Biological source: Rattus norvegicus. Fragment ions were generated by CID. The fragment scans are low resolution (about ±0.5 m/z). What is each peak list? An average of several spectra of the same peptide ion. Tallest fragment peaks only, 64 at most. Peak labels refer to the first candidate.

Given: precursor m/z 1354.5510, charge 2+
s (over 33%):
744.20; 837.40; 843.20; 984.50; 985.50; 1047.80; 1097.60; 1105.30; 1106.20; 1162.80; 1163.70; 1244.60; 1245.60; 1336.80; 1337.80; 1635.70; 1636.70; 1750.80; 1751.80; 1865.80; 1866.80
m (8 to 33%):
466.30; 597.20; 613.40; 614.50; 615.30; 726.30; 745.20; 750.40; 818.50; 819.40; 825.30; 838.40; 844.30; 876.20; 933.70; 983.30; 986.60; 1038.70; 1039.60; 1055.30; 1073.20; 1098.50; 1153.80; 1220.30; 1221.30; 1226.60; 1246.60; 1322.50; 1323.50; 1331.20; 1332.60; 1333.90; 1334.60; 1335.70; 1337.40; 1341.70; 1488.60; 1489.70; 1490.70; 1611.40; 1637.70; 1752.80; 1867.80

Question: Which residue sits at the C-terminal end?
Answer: K (lysine).

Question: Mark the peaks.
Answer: [(466.30, "y4"), (597.20, "b6-H2O"), (613.40, "y5"), (615.30, "b6"), (726.30, "b7-H2O"), (744.20, "b7"), (745.20, "b7 isotope"), (750.40, "y6"), (818.50, "y13++"), (825.30, "b8-H2O"), (837.40, "y7"), (838.40, "y7 isotope"), (843.20, "b8"), (844.30, "b8 isotope"), (876.20, "y14++"), (933.70, "y15++"), (984.50, "y8"), (985.50, "y8 isotope"), (1047.80, "y17++"), (1055.30, "b10-H2O"), (1073.20, "b10"), (1097.60, "y9"), (1098.50, "y9 isotope"), (1105.30, "y18++"), (1162.80, "y19++"), (1220.30, "b11 or y20++"), (1226.60, "y10-H2O"), (1244.60, "y10"), (1245.60, "y10 isotope"), (1341.70, "y11-H2O"), (1488.60, "y12"), (1489.70, "y12 isotope"), (1635.70, "y13"), (1636.70, "y13 isotope"), (1750.80, "y14"), (1751.80, "y14 isotope"), (1865.80, "y15"), (1866.80, "y15 isotope")]

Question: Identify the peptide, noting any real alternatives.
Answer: Q(pyro)TGDDDEVDDFEDFIFSHFFGDK
Assignment confidence: confident

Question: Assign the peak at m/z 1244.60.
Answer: m/z: 1244.60 | Ion: y10 | Description: the last 10 residues (FIFSHFFGDK), charge 1+